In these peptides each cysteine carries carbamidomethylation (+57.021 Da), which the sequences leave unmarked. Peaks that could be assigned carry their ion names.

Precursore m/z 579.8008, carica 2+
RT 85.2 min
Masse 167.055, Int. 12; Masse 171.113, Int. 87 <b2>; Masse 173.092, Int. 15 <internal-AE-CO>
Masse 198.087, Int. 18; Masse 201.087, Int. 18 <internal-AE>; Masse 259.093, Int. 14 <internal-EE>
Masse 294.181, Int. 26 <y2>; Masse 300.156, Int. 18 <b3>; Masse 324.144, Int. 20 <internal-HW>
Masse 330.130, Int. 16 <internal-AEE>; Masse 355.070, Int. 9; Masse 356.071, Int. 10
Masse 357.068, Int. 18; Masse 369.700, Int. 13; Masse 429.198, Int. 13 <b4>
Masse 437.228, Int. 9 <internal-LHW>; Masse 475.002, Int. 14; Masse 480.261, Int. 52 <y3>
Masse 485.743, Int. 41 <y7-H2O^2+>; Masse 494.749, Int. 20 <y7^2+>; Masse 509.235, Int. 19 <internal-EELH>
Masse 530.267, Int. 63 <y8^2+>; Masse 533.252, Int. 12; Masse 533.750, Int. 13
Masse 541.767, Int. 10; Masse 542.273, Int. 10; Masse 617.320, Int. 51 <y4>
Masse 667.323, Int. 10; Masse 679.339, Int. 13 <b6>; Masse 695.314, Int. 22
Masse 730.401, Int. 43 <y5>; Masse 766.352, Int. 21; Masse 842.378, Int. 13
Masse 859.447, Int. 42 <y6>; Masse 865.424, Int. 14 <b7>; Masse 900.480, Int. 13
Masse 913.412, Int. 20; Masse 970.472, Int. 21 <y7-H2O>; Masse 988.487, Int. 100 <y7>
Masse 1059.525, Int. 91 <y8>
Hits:
1. VAEELHWFK | 99%
Modified residues: none
Formula: C56H79N13O14
Explained intensity: 77%
Bonds covered: 7 of 8
Protein match: Propionate--CoA ligase (acs, O67872)
Residues: 49-57
Organism: Aquifex aeolicus
Order taken from the database: F8-K9

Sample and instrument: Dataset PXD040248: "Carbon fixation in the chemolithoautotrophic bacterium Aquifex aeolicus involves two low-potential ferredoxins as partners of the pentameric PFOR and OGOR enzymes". Sample organism: Aquifex aeolicus. Digestion was done with trypsin. Data were collected with HCD fragmentation on Q Exactive.